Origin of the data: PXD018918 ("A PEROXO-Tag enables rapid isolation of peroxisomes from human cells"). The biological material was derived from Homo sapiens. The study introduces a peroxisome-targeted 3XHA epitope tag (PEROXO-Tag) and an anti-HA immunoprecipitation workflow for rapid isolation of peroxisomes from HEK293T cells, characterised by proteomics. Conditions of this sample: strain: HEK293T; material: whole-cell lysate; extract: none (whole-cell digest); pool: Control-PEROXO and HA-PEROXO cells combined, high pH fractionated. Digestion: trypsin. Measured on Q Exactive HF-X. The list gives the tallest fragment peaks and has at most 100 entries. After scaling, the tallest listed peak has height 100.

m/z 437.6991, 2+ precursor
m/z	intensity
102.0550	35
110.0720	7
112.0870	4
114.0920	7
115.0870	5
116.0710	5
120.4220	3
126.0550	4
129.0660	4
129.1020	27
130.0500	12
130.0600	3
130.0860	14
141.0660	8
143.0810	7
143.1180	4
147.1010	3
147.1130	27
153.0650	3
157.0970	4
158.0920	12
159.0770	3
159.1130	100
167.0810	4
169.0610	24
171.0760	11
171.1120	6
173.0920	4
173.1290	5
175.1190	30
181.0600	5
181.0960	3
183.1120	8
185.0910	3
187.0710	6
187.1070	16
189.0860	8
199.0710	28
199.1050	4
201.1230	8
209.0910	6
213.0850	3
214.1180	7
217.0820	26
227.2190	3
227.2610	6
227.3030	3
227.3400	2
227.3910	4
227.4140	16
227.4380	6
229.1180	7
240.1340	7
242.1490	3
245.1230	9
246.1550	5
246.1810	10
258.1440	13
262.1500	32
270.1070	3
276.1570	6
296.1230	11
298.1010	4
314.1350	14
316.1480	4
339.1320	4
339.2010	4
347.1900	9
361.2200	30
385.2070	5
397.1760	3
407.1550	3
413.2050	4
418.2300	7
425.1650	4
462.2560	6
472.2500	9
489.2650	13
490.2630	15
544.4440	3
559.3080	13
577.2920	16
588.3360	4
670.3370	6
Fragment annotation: 175.1190 y1 +R | 262.1500 y2 +S | 361.2200 y3 +V | 490.2630 y4 +E | 577.2920 y5 +S | 169.0610 b2 +(pyro)-QG | 298.1010 b3 +E | 158.0920 y1-NH3 | 245.1230 y2-NH3 | 472.2500 y4-H2O | 141.0660 a2 | 270.1070 a3 | 316.1480 int(SEV) | 102.0550 imm. E | 112.0870 imm. R-NH3
Rank 1: (pyro)-QGESEVSR
ID confidence: 0.99
Other candidates: -
Elemental formula: C34H55N11O16 | Theoretical neutral mass: 873.3828 Da | Precursor error: +0.9 ppm | Share of listed intensity explained: 28% | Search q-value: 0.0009